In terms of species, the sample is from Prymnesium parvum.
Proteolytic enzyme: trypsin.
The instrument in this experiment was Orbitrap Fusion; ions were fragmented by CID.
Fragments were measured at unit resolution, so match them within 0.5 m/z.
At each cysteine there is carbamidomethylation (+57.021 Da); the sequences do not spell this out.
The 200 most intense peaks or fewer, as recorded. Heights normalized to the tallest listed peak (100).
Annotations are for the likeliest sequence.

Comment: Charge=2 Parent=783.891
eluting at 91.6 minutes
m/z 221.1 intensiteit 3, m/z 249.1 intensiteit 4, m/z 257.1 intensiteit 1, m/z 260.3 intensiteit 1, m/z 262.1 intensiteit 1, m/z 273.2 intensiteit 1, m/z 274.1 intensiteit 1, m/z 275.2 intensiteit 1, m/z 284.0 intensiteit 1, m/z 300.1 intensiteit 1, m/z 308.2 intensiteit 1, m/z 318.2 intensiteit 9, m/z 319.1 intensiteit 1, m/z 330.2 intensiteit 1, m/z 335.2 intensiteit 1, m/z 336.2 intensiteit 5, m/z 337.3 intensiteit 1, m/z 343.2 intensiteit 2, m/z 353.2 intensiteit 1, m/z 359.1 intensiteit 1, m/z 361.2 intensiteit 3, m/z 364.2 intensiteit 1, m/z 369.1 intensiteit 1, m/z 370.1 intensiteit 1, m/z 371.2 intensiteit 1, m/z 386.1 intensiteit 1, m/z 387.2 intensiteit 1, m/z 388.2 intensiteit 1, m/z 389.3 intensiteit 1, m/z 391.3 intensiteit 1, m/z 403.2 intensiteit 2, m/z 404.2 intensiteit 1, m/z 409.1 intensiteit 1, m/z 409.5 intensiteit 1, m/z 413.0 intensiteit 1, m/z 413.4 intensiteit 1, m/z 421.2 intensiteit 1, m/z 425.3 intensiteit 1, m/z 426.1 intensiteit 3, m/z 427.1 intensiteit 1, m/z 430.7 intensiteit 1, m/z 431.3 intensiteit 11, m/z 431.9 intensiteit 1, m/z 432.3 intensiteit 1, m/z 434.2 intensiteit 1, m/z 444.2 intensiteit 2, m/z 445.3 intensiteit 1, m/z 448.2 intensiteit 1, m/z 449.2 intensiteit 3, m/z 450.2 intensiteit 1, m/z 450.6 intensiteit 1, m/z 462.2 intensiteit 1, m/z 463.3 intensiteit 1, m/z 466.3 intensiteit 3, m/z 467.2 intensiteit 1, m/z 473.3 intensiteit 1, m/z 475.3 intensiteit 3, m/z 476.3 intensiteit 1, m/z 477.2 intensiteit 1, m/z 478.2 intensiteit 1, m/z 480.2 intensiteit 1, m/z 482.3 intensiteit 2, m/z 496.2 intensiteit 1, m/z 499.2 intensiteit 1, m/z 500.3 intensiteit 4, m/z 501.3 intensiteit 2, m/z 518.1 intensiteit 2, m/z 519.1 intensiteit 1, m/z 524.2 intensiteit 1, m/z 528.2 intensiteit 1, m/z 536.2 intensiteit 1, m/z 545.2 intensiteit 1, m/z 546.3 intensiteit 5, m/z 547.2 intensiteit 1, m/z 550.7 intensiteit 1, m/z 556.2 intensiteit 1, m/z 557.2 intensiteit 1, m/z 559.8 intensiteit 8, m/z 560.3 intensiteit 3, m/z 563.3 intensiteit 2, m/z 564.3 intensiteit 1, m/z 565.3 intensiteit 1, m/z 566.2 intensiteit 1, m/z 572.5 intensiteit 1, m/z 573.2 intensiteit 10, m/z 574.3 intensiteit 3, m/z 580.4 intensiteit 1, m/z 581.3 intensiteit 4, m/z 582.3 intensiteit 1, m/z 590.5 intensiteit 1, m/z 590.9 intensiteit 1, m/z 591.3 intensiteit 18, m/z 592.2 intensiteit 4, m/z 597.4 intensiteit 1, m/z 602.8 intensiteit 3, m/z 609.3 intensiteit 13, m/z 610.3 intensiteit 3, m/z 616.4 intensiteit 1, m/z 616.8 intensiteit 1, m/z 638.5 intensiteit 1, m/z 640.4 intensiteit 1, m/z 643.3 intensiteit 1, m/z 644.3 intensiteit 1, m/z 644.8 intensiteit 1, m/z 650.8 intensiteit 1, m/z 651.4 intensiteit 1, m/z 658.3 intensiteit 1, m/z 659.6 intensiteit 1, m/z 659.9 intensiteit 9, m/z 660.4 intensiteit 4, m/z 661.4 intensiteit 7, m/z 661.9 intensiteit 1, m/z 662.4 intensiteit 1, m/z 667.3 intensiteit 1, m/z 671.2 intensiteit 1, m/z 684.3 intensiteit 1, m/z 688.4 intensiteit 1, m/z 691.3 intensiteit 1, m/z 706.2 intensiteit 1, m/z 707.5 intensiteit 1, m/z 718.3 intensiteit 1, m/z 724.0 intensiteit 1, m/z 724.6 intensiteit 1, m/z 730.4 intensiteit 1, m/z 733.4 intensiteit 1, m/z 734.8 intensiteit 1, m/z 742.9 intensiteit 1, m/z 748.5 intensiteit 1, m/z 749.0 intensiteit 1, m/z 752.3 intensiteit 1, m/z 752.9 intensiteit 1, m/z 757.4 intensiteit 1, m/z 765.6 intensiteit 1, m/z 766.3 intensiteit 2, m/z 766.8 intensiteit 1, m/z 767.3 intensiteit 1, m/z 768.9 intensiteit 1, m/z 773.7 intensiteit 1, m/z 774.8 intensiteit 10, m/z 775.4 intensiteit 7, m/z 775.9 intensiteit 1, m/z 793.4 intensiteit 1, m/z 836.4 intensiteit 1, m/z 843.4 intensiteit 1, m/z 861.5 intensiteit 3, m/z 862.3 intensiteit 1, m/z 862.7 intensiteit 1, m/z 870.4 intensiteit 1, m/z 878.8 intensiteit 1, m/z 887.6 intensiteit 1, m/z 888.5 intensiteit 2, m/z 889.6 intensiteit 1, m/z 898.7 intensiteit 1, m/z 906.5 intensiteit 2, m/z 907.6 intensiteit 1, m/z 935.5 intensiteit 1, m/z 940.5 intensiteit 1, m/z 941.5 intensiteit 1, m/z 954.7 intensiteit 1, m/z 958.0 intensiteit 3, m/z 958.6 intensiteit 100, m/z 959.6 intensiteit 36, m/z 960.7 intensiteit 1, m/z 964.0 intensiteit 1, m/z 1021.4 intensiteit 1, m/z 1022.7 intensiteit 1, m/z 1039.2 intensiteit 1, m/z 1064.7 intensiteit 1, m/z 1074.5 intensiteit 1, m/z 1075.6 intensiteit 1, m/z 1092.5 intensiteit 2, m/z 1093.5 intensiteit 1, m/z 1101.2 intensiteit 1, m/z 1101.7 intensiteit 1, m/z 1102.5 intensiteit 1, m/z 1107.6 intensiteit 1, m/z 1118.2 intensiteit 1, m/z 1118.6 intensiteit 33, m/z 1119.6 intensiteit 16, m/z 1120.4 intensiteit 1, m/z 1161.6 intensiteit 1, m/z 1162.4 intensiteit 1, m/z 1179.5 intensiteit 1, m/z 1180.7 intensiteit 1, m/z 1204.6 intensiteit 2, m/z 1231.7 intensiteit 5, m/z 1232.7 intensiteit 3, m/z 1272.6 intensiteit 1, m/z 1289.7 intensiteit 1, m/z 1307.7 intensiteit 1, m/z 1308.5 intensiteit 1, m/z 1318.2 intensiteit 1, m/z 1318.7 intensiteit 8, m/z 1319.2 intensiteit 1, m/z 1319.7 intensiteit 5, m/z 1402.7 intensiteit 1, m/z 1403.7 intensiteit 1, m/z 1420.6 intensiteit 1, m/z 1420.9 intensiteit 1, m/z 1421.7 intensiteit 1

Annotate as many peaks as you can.
mz,ion
475.3,y4
546.3,y5
661.4,y6
861.5,y8
958.6,y9
1118.6,y10
559.8,y10++
1231.7,y11
1318.7,y12
659.9,y12++
249.1,b2
336.2,b3
449.2,b4
609.3,b5
906.5,b8
318.2,b3-H2O
431.3,b4-H2O
591.3,b5-H2O
221.1,a2
581.3,a5
774.8,precursor-H2O++
450.2,b4 M+1
476.3,y4 M+1
547.2,y5 M+1
610.3,b5 M+1
862.3,y8 M+1
907.6,b8 M+1
959.6,y9 M+1
1119.6,y10 M+1
1232.7,y11 M+1

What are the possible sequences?
TFSLCPSLDASQLK (99%)

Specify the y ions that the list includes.
y4, y5, y6, y8, y9, y10, y11 and y12.